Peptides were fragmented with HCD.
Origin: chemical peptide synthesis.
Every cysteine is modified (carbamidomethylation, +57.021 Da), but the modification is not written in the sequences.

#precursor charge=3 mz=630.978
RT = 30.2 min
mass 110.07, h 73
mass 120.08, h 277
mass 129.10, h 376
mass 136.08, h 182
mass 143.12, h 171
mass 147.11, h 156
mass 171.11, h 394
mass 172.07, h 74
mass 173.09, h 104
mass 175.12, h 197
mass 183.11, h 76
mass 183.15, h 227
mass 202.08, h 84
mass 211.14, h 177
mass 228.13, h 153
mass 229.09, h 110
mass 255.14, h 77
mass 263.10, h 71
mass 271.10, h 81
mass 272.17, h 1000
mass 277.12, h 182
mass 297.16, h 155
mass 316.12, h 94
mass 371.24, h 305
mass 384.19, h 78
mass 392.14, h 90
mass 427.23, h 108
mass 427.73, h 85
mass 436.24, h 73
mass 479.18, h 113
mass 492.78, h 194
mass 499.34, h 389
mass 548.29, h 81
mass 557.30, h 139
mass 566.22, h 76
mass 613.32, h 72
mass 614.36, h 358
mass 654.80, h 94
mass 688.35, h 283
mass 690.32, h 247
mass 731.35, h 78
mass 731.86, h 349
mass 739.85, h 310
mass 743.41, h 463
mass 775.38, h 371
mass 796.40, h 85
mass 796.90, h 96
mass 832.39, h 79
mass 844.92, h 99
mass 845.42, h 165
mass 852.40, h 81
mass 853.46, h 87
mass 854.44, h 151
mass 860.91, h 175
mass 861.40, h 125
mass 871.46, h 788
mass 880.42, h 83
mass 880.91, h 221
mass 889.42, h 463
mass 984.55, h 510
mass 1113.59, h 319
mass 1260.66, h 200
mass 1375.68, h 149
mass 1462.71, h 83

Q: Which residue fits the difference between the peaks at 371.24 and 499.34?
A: A residue mass of 128.09, that of lysine (K), matches the observed gap of 128.10.

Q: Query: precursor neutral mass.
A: Neutral mass: 1889.912 Da; formula: (m/z − 1.00728) × 3.

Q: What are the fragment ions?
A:
175.12: y1 +R
272.17: y2 +P
371.24: y3 +V
499.34: y4 +K
614.36: y5 +D
743.41: y6 +E
871.46: y7 +Q
436.24: y7++
984.55: y8 +I
492.78: y8++
1113.59: y9 +E
557.30: y9++
1260.66: y10 +F
1375.68: y11 +D
688.35: y11++
1462.71: y12 +S
731.86: y12++
775.38: y13++ +S
860.91: y15++ +GN
889.42: y16++ +G
171.11: b2 +LG
228.13: b3 +G
255.14: y2-NH3
853.46: y7-H2O
854.44: y7-NH3
427.23: y7-H2O++
427.73: y7-NH3++
548.29: y9-H2O++
852.40: y15-NH3++
880.42: y16-H2O++
880.91: y16-NH3++
143.12: a2
172.07: GN internal
202.08: NS internal
229.09: GGN internal
263.10: DF internal
277.12: FE internal
316.12: GGNS internal
392.14: DFE internal
479.18: SDFE internal
120.08: imm. F

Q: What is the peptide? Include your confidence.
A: LGGNSSDFEIQEDKVPR
Conf.: very high

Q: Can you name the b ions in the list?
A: b2 and b3.

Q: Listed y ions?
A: y1, y2, y3, y4, y5, y6, y7, y8, y9, y10, y11, y12, y13, y15 and y16.